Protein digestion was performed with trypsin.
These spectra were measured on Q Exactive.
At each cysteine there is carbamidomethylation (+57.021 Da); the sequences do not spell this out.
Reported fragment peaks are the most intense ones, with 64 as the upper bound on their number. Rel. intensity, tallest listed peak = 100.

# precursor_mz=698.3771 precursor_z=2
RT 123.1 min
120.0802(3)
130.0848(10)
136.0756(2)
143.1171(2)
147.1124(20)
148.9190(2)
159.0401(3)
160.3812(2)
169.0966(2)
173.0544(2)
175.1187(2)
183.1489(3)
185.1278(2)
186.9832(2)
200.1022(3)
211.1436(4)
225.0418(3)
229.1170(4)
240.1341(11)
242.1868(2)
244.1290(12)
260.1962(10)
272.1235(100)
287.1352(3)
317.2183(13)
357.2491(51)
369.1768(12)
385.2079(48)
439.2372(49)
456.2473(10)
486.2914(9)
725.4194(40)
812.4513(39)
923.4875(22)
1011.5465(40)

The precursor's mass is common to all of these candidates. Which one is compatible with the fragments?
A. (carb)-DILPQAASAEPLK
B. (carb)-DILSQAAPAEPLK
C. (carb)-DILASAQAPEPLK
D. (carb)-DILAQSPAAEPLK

D
Count of matched b and y ions: 8 for A, 9 for B, 9 for C and 11 for D.

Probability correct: 90%
What each peak is:
ion	m/z
y1	147.1124
y2	260.1962
y3	357.2491
y4	486.2914
y7	725.4194
y8	812.4513
y10	1011.5465
b1	159.0401
b2	272.1235
b3	385.2079
b4	456.2473
y1-NH3	130.0848
y2-H2O	242.1868
y9-NH3	923.4875
a2	244.1290
internal PA	169.0966
internal PL-CO	183.1489
internal LA	185.1278
internal AQ	200.1022
internal PL	211.1436
internal PAA	240.1341
internal AQS	287.1352
internal PAAE	369.1768